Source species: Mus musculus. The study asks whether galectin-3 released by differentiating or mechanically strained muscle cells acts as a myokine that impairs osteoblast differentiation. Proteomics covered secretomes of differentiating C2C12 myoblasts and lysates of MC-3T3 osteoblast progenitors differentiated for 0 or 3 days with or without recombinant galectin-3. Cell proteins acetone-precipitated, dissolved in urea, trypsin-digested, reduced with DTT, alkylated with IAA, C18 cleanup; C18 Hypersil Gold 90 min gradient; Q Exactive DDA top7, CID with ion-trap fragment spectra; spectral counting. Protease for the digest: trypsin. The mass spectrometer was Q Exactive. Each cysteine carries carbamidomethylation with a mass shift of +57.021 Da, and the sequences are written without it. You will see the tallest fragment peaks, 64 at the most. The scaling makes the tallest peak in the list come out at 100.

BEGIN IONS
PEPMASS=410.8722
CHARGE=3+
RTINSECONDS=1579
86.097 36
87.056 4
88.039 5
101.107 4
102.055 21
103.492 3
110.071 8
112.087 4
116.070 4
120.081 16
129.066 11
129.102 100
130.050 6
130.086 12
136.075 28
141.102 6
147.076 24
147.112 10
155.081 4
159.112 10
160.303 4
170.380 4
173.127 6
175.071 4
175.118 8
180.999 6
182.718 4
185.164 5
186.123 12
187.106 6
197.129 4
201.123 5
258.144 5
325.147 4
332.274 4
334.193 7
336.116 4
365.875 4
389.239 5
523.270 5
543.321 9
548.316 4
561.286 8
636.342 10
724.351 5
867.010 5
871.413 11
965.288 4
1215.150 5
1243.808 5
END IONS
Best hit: SSGKFYGDLEK
Probability: 99%
Other candidates: none found
Modifications: none; Calculated monoisotopic mass: 1229.5928 Da; Precursor mass error: +1.6 ppm; Share of listed intensity explained: 61%; Backbone bonds with an ion: 6 of 10; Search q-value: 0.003; Measured neutral mass: 1229.595 Da; Peptide ends: one end was not made by the enzyme
Assignments:
y1+ 147.11
y3+ 389.24
y5+ 561.29
y6+ 724.35
y7+ 871.41
b2+ 175.07
y1-H2O+ 129.10
y1-NH3+ 130.09
y2-H2O+ 258.14
a2+ 147.08
int. YGD 336.12
imm. L/I 86.10
imm. D 88.04
imm. K 101.11
imm. E 102.06
imm. F 120.08
imm. Y 136.08